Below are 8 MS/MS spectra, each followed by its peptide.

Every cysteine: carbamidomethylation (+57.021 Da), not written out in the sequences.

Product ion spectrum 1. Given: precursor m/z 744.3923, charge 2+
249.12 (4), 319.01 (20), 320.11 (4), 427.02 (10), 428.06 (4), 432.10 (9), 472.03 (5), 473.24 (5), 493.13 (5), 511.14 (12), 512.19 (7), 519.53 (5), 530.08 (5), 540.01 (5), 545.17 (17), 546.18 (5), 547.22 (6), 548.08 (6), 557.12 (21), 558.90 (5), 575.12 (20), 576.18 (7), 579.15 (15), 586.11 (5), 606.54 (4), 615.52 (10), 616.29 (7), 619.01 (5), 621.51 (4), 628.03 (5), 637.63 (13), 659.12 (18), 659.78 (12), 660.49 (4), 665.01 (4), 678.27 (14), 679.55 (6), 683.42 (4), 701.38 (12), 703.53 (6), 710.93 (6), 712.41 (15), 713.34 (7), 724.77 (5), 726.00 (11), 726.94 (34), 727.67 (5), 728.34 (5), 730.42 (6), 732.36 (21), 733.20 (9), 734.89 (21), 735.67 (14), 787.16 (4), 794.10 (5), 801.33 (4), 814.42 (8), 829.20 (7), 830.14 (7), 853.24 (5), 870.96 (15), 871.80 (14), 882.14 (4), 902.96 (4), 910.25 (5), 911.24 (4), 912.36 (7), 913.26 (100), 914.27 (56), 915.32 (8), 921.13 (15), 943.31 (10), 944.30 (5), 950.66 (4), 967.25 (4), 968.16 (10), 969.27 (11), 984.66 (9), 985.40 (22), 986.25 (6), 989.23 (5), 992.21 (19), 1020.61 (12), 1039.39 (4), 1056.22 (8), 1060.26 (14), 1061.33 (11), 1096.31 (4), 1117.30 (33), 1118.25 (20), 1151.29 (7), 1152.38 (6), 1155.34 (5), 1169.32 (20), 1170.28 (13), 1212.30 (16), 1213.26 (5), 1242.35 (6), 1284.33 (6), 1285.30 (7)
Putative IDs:
- GLSLGM(ox)PDGVLIN(deam)GK (confidence 95%)
Identified fragments: 319.01: y3 +N(deam)GK, 432.10: y4 +I, 545.17: y5 +L, 701.38: y7 +GV, 913.26: y9 +PD, 1060.26: y10 +M(ox), 1117.30: y11 +G, 615.52: y12^2 +L, 659.12: y13^2 +S, 575.12: b6, 787.16: b8 +PD, 943.31: b10 +GV, 1056.22: b11 +L, 1169.32: b12 +I, 1284.33: b13 +N(deam), 557.12: b6-18, 547.22: a6, 546.18: y5 M+1, 576.18: b6 M+1, 914.27: y9 M+1, 944.30: b10 M+1, 1061.33: y10 M+1, 1118.25: y11 M+1, 1170.28: b12 M+1

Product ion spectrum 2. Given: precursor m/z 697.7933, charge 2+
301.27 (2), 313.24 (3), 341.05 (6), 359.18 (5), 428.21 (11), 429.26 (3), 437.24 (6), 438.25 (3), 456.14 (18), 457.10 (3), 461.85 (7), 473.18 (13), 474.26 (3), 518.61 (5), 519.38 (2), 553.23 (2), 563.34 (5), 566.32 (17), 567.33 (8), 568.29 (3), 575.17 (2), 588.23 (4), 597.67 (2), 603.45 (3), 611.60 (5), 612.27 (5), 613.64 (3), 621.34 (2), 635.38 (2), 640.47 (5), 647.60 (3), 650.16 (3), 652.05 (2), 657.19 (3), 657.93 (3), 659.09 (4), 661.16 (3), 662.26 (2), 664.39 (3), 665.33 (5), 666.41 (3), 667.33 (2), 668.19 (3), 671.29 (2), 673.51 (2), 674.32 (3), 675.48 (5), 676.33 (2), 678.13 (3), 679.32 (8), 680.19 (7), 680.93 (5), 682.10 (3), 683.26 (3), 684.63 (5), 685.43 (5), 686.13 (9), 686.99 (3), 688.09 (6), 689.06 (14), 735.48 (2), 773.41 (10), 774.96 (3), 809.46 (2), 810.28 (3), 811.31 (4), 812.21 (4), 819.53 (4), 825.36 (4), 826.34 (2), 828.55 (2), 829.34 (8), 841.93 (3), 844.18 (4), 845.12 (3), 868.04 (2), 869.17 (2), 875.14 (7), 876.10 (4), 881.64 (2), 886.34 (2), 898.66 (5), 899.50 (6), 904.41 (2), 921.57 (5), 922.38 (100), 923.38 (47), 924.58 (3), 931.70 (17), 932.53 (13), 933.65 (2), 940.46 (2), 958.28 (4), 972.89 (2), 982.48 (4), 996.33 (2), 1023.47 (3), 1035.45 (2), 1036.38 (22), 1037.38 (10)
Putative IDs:
- N(deam)GWNPCVEFDR (confidence 98%)
Identified fragments: 437.24: y3 +FDR, 566.32: y4 +E, 665.33: y5 +V, 825.36: y6 +C, 922.38: y7 +P, 1036.38: y8 +N, 359.18: b3 +N(deam)GW, 473.18: b4 +N, 829.34: b7 +PCV, 904.41: y7-18, 456.14: b4-17, 553.23: b5-17, 811.31: b7-18, 689.06: prec-18^2, 457.10: b4-17 M+1, 474.26: b4 M+1, 567.33: y4 M+1, 666.41: y5 M+1, 826.34: y6 M+1, 923.38: y7 M+1, 1037.38: y8 M+1

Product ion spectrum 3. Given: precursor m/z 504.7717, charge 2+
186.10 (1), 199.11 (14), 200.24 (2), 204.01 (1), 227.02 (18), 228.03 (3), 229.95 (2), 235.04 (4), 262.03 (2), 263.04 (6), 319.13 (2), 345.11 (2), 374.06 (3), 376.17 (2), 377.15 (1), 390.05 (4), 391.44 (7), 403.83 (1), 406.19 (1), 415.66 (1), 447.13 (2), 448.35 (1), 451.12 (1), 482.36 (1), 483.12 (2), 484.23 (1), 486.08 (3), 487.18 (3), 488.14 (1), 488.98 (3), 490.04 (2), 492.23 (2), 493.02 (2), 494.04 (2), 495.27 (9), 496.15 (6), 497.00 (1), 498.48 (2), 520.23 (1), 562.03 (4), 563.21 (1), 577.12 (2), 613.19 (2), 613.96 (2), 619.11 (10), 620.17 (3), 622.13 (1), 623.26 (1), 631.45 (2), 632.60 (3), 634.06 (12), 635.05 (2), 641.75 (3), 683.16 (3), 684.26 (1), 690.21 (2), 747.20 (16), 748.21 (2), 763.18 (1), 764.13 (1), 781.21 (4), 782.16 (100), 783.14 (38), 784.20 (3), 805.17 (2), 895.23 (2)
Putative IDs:
- IIYGGSVN(deam)GK (confidence 99%)
Identified fragments: 319.13: y3 +N(deam)GK, 562.03: y6 +GSV, 619.11: y7 +G, 782.16: y8 +Y, 227.02: b2 +II, 390.05: b3 +Y, 447.13: b4 +G, 805.17: b8, 486.08: b5-18, 199.11: a2, 495.27: prec-18^2, 563.21: y6 M+1, 620.17: y7 M+1, 783.14: y8 M+1

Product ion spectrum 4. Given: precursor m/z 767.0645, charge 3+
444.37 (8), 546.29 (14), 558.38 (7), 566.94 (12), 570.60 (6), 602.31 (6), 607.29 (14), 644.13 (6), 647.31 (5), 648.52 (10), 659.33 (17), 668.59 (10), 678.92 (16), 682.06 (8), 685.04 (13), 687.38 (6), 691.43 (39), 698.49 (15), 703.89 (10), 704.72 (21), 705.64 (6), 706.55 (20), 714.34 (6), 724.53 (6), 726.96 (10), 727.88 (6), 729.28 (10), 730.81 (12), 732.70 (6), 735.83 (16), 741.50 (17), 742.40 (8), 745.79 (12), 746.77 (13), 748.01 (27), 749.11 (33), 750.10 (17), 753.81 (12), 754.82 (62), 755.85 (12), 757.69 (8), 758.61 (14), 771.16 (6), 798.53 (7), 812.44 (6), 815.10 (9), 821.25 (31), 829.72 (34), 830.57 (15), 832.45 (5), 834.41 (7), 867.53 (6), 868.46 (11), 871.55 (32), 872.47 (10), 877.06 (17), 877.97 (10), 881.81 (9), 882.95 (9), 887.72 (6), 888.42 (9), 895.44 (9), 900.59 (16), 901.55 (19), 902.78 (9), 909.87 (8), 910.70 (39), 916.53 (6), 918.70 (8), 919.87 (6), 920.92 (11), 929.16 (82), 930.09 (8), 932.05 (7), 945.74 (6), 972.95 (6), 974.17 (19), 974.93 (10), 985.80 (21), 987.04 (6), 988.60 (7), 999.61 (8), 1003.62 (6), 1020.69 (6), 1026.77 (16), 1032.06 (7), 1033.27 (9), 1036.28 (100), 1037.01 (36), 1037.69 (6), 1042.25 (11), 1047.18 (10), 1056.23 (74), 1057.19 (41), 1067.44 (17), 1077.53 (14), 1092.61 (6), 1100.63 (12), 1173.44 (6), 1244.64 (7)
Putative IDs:
- VETIDTTGAGDAFVAGILSQLAK with a sodium ion in place of a proton (+21.982 Da) (unlocalised) (confidence 90%)
Identified fragments: 546.29: y5, 829.72: y8 +GIL, 900.59: y9 +A, 999.61: y10 +V, 706.55: y14^2, 871.55: y18^2, 929.16: y19^2 +D, 985.80: y20^2 +I, 1036.28: y21^2 +T, 1100.63: y22^2 +E, 558.38: b5, 888.42: b9, 735.83: b15^2, 920.92: b19^2, 691.43: b14-18^2, 659.33: y6 or b6, 821.25: y17^2 or b17^2, 830.57: y8 M+1

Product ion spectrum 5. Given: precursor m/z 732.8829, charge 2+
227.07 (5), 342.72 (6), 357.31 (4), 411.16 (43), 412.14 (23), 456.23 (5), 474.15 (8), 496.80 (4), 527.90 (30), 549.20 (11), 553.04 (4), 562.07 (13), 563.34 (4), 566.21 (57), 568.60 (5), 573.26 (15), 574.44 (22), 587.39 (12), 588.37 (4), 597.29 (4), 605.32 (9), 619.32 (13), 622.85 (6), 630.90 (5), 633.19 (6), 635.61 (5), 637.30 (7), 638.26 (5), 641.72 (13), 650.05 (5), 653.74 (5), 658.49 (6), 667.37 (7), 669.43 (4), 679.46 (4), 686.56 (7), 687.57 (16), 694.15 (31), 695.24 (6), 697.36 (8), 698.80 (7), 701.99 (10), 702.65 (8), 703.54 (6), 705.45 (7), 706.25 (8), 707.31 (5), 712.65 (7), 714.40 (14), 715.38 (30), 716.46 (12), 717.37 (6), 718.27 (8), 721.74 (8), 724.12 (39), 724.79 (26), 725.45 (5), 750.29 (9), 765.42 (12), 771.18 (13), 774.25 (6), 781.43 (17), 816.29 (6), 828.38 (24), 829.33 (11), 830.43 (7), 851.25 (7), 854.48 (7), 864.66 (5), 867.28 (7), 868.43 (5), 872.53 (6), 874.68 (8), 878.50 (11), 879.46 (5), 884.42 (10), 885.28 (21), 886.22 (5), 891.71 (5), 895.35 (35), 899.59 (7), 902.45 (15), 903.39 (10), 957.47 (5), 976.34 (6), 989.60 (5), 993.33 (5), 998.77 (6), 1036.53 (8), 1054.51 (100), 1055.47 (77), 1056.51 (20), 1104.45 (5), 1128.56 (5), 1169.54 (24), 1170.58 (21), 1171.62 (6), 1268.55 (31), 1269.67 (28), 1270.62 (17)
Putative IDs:
- PVVDPEGPSPELTK (confidence 99%)
Identified fragments: 587.39: y5, 828.38: y8 +GPS, 1054.51: y10 +PE, 527.90: y10^2, 1169.54: y11 +D, 1268.55: y12 +V, 411.16: b4, 637.30: b6 +PE, 694.15: b7 +G, 878.50: b9 +PS, 1104.45: b11 +PE, 1036.53: y10-18, 619.32: b6-18, 724.12: prec-18^2, 588.37: y5 M+1, 695.24: b7 M+1, 829.33: y8 M+1, 879.46: b9 M+1, 1055.47: y10 M+1, 1170.58: y11 M+1, 1269.67: y12 M+1

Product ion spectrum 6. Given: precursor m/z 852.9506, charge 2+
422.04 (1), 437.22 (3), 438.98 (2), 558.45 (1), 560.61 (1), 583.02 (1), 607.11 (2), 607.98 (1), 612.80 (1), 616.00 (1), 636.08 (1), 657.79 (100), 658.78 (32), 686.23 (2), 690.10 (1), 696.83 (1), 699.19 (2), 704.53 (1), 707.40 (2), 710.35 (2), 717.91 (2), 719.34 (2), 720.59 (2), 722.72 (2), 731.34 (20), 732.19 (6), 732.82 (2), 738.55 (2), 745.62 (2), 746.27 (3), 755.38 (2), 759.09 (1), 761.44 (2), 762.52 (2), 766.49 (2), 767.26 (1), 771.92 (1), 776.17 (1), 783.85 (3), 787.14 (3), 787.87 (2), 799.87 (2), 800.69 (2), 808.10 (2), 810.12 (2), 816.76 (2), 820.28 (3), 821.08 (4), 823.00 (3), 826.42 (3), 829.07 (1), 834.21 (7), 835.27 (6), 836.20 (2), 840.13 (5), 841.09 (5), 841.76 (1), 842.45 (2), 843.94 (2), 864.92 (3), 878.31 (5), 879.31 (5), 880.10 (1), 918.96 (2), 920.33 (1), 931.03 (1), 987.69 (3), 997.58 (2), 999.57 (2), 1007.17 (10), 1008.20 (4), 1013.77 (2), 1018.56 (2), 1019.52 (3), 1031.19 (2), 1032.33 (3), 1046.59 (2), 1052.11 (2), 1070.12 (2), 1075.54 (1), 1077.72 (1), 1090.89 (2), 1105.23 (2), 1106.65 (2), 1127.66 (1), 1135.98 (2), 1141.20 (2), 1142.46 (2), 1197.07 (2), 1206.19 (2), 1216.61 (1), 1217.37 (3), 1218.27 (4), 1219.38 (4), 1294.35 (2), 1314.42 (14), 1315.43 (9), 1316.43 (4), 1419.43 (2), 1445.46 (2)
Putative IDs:
- ELFPPIEPFSTGELK as its M+1 isotope (confidence 99%)
Identified fragments: 878.31: y8, 1007.17: y9 +E, 1217.37: y11 +PI, 1314.42: y12 +P, 657.79: y12^2, 731.34: y13^2 +F, 787.87: y14^2 +L, 826.42: b7, 1008.20: y9 M+1

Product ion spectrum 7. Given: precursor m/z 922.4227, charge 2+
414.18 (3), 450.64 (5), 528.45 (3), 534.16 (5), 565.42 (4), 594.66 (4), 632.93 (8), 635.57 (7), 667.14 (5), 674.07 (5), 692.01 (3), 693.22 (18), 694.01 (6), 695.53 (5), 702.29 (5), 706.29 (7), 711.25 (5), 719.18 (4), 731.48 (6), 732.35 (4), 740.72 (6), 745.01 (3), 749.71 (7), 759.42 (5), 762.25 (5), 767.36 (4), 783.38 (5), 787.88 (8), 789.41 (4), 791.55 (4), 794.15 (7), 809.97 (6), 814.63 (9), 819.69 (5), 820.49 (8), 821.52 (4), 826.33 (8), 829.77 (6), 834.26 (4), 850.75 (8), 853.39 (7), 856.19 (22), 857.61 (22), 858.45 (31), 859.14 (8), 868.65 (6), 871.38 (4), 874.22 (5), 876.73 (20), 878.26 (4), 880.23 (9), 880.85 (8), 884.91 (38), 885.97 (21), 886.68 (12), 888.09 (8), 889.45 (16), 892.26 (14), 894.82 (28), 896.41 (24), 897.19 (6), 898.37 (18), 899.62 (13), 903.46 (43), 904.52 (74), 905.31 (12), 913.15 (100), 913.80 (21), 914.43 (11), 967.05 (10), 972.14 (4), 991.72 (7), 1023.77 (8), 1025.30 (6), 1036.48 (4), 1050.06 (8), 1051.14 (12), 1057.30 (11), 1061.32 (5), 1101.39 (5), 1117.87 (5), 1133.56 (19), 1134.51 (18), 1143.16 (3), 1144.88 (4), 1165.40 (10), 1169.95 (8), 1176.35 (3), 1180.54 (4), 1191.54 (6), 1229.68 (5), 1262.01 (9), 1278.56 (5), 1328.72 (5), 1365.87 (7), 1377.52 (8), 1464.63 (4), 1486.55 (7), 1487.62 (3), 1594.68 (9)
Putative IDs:
- QVESEHPSEGVVDSESK as its M+1 isotope (confidence 99%)
Identified fragments: 565.42: y5, 820.49: y8 +GVV, 1036.48: y10 +SE, 1133.56: y11 +P, 1486.55: y14 +SEH, 1278.56: b12, 693.22: b6-17, 789.41: b7-18, 913.15: prec-18^2, 913.80: prec-17^2, 821.52: y8 M+1, 1487.62: y14 M+1

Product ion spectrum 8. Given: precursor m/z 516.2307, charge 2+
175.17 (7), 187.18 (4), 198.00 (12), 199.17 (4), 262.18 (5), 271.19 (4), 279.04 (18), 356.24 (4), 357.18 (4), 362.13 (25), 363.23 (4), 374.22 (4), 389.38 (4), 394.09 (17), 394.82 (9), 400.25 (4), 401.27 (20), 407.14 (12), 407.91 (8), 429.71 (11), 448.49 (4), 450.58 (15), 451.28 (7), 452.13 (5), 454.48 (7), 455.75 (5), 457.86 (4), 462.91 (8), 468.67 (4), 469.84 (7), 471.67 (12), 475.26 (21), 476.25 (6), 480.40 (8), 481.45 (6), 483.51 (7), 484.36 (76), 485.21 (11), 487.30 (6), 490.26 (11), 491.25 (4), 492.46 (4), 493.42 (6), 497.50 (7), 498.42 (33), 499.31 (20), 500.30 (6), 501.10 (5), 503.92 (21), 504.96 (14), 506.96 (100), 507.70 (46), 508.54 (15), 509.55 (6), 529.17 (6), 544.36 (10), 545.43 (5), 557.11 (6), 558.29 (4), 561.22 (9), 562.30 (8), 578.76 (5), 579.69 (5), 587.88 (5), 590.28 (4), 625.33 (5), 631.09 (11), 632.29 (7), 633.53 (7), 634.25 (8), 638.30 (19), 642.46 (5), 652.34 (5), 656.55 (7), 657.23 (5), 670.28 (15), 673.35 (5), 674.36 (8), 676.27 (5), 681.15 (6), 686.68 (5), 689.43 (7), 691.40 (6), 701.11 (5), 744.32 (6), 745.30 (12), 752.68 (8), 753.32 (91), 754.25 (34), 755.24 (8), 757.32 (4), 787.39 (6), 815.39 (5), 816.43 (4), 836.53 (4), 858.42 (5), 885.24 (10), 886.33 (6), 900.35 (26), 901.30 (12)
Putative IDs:
- MM(ox)DYLSQK (confidence 95%)
Identified fragments: 362.13: y3 +SQK, 475.26: y4 +L, 638.30: y5 +Y, 753.32: y6 +D, 900.35: y7 +M(ox), 450.58: y7^2, 279.04: b2 +MM(ox), 394.09: b3 +D, 557.11: b4 +Y, 670.28: b5 +L, 757.32: b6 +S, 885.24: b7 +Q, 506.96: prec-18^2, 363.23: y3 M+1, 476.25: y4 M+1, 754.25: y6 M+1, 886.33: b7 M+1, 901.30: y7 M+1

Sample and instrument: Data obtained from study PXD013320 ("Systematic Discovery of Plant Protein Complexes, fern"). The specimen is from Ceratopteris richardii. Digestion enzyme: trypsin. MS used: Orbitrap Fusion. Expect fragment mass errors of up to 0.5 m/z.